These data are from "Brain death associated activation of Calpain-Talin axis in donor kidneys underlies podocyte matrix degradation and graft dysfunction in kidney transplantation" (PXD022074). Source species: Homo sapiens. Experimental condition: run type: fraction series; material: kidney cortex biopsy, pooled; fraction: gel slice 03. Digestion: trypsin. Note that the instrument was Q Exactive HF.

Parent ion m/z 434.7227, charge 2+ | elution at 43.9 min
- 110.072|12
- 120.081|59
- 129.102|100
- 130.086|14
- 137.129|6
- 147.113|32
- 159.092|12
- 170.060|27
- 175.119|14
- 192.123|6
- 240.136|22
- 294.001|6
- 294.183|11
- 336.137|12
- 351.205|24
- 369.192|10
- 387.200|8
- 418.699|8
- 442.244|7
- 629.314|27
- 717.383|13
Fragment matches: 147.11 (y1), 294.18 (y2), 351.21 (y3), 629.31 (y5), 240.14 (b2), 129.10 (y1-H2O), 130.09 (y1-NH3), 369.19 (b3-H2O), 336.14 (FMG internal), 120.08 (imm. F)
Ranking:
  (-17.03)-QKFMGFK - near certain, 99%
Calculated mass: 867.4313 Da; Precursor mass error: -0.5 ppm; Protein match: Maltase-glucoamylase (MGAM, O43451); Location: 2627-2633; Order not fixed by the main ion series: Q1-K2, F3-M4